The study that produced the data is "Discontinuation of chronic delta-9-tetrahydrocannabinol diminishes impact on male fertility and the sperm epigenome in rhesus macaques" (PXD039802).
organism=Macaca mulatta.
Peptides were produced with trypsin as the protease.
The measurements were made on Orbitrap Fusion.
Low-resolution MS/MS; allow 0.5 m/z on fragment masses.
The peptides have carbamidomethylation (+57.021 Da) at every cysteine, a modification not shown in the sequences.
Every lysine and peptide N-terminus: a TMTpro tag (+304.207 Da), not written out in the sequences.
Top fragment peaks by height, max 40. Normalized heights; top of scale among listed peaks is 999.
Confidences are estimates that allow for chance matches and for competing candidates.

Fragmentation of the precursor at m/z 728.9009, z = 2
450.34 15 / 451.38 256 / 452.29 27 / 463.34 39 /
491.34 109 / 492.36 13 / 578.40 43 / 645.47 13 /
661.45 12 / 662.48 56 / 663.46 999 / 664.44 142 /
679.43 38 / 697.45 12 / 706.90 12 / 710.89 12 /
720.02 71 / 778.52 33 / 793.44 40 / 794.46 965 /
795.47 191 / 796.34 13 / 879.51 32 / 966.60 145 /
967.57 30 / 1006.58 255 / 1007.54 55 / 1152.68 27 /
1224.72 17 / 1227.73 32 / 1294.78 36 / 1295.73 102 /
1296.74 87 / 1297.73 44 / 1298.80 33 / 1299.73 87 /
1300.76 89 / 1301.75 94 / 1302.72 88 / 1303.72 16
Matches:
- WSTDPDK [secure]
Elemental formula: C53[13C]14H103N11[15N]4O20
Theoretical neutral mass: 1455.7855 Da
Intensity explained: 80%
Labelled peaks:
- 663.46: y3
- 794.46: b4
- 451.38: y1
- 1006.58: b6
- 795.47: b4 13C
- 966.60: y6
- 664.44: y3 13C
- 491.34: b1
- 720.02: prec-H2O^2
- 662.48: b3-NH3
- 1007.54: b6 13C
- 578.40: b2
- 463.34: a1
- 679.43: b3
- 778.52: y4
- 879.51: y5
- 967.57: y6 13C
- 452.29: y1 13C
- 645.47: y3-H2O
- 492.36: b1 13C
- 661.45: b3-H2O